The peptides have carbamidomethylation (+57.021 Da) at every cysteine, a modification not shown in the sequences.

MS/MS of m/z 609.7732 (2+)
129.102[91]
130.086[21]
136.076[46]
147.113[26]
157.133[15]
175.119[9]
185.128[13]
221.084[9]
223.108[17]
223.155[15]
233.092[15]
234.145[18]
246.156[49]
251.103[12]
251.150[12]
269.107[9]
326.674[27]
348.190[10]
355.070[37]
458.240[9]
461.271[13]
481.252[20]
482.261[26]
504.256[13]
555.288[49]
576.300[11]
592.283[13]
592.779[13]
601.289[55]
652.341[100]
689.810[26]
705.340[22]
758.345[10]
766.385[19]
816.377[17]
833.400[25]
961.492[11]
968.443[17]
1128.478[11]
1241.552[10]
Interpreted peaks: y1 +R (175.12) | y2 +A (246.16) | y4 +PD (458.24) | y5 +P (555.29) | y6 +P (652.34) | y6^2 (326.67) | y7 +N (766.39) | y9 +SD (968.44) | b2 +YS (251.10) | b2-H2O (233.09) | a2 (223.11) | imm(Y) (136.08)
Plausible peptides:
1. YSSDNPPPDAR	0.99
Mods: none; Molecular formula: C51H75N15O20; Monoisotopic mass: 1217.5313 Da; Precursor mass error: +0.5 ppm; Intensity explained: 39%; Backbone bonds with an ion: 7 of 10; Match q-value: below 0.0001; Order not fixed by the main ion series: Y1-S2, S3-D4, P8-D9

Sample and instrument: Sample from Dicentrarchus labrax. Sample conditions: material: blood serum. Proteins were proteolysed with trypsin. The measurements were made on Orbitrap Exploris 480.